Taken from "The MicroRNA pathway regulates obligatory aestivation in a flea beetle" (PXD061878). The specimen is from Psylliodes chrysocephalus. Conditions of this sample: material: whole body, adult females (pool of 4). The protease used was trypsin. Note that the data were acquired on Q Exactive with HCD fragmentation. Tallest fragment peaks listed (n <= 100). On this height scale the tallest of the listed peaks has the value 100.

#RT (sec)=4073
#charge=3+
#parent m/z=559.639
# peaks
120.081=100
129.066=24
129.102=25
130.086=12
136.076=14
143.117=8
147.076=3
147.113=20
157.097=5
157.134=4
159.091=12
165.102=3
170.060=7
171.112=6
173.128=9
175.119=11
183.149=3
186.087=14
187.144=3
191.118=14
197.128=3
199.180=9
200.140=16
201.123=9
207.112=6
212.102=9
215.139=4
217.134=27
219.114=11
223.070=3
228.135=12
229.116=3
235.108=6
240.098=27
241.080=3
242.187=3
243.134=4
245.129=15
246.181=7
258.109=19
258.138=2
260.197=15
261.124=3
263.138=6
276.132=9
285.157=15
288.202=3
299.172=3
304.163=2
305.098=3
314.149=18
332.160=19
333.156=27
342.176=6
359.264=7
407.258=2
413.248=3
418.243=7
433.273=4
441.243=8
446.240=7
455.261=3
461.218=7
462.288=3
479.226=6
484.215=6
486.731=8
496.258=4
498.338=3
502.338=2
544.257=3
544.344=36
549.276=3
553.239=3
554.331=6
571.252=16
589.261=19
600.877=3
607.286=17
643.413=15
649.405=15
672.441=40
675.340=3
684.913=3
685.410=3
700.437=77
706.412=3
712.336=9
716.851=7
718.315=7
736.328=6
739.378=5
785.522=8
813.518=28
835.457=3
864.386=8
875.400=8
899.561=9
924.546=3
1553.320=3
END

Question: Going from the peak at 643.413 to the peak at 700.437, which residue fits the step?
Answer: The distance between the peaks is 57.024, which fits the residue mass of glycine (G), 57.021.

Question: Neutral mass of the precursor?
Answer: 1675.895 Da, from (m/z − 1.00728) × 3.

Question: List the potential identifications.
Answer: EQPFSFQLGVGQVIK
Reliability: confident, 99%
Close rivals: n/a

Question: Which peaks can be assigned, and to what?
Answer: 120.081 imm. F; 129.102 y1-H2O; 130.086 y1-NH3; 147.113 y1; 240.098 b2-H2O; 241.080 b2-NH3; 242.187 y2-H2O; 258.109 b2; 260.197 y2; 285.157 internal VGQ; 299.172 internal QLG; 314.149 internal PFS-H2O; 332.160 internal PFS; 342.176 internal GVGQ; 359.264 y3; 407.258 y8++; 446.240 internal FQLG; 479.226 internal PFSF; 484.215 b4-H2O; 544.344 y5; 571.252 b5-H2O; 589.261 b5; 607.286 internal PFSFQ; 643.413 y6; 700.437 y7; 718.315 b6-H2O; 736.328 b6; 813.518 y8; 864.386 b7; 924.546 y9-NH3

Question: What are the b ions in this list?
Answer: b2, b5, b6 and b7.

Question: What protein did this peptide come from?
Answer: peptidylprolyl isomerase (PSYICH_LOCUS13181, A0A9P0D1L7), residues 67 to 81.

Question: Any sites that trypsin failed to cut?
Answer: No site was missed.